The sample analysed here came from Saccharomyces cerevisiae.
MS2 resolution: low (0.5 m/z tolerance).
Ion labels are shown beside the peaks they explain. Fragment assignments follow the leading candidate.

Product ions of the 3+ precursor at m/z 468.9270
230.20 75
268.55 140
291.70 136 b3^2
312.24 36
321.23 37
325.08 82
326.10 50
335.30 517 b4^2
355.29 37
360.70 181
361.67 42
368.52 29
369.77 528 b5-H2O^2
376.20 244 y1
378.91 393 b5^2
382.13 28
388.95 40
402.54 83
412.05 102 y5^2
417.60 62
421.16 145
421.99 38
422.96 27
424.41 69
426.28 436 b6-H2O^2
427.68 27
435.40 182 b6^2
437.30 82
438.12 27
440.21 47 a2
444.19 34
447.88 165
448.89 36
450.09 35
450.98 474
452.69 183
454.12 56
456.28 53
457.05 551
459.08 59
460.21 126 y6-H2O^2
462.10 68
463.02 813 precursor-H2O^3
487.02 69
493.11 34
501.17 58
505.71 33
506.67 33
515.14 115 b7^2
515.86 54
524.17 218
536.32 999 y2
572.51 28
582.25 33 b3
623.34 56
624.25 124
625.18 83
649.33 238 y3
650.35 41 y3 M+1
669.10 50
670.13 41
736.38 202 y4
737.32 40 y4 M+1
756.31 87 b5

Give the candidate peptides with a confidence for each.
(+229.16)-THNSSLC(+57.02)K(+229.16)
ID confidence: 0.95
Close rivals: none in contention

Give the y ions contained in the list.
y1, y2, y3, y4 and y5.

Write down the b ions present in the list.
b3, b4, b5, b6 and b7.